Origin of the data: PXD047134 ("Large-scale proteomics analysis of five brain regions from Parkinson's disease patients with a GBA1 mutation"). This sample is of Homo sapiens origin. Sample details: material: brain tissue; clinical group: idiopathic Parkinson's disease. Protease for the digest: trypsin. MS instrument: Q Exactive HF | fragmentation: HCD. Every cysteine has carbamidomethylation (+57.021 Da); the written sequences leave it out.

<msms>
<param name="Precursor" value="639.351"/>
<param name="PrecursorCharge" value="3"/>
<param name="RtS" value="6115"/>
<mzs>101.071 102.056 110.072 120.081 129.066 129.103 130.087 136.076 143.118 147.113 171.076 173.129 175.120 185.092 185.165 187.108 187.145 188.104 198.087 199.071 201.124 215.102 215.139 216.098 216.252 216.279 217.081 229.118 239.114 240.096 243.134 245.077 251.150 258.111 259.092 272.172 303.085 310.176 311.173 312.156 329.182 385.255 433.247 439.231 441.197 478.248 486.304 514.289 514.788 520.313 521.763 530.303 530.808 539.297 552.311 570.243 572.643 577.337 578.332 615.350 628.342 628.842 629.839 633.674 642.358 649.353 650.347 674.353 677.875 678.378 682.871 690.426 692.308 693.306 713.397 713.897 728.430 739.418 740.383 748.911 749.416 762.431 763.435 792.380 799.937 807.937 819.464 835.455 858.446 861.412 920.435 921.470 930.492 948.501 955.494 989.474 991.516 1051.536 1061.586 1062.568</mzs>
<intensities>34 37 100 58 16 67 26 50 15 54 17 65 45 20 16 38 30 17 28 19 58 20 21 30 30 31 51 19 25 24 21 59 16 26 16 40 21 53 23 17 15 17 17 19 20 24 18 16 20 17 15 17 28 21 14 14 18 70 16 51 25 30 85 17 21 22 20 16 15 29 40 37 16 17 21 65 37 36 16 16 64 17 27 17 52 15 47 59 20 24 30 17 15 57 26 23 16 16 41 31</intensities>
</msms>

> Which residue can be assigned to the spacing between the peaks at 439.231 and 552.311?
The gap is 113.080, which matches leucine or isoleucine (L/I), residue mass 113.084.

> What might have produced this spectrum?
- SLTHLSLANNHLETLPR	99%

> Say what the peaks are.
175.120: y1 +R | 272.172: y2 +P | 385.255: y3 +L | 486.304: y4 +T | 615.350: y5 +E | 728.430: y6 +L | 433.247: y7(2+) +H | 682.871: y12(2+) | 739.418: y13(2+) +L | 807.937: y14(2+) +H | 858.446: y15(2+) +T | 572.643: y15(3+) | 201.124: b2 +SL | 439.231: b4 +TH | 552.311: b5 +L | 1051.536: b10 | 674.353: y12-NH3(2+) | 311.173: b6-H2O(2+) | 642.358: b12-H2O(2+) | 173.129: a2 | 633.674: precursor-NH3(3+) | 102.056: imm(E) | 110.072: imm(H)
Likely co-fragmented peptide: QSLEELGPIYK [z=2] - 147.113: y1 | 216.098: b2 | 310.176: y2 | 329.182: b3 | 520.313: y4 | 577.337: y5 | 819.464: y7 | 948.501: y8 | 1061.586: y9